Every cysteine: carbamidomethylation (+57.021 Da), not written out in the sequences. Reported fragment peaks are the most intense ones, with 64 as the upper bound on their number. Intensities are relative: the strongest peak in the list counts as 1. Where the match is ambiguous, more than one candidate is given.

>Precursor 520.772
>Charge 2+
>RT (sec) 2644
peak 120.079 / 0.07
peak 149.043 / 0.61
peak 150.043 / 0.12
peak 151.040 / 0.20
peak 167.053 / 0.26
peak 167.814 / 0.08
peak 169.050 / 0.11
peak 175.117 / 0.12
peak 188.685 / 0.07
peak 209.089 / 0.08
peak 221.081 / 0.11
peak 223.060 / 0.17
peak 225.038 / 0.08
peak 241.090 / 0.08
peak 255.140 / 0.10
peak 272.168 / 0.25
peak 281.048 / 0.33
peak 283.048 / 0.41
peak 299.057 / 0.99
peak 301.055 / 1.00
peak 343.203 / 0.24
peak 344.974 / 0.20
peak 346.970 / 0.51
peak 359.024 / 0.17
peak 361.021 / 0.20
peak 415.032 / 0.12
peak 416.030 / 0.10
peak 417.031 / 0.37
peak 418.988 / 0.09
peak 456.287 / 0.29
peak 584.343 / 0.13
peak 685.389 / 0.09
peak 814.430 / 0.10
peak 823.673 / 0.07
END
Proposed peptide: EPETQLAPR [almost certain]
Mods: none
Cleavages seen: 7 of 8
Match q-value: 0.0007
Neutral mass: 1039.529 Da
Residues the ladder does not order: E1-P2
Peaks accounted for:
- y1, 175.117
- y2, 272.168
- y3, 343.203
- y4, 456.287
- y5, 584.343
- y6, 685.389
- y7, 814.430
- y2-NH3, 255.140
- b2-H2O, 209.089

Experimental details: Sample details: organism: Nicotiana benthamiana. The enzyme used for digestion was trypsin. Instrument = Orbitrap Exploris 480; fragmentation = HCD.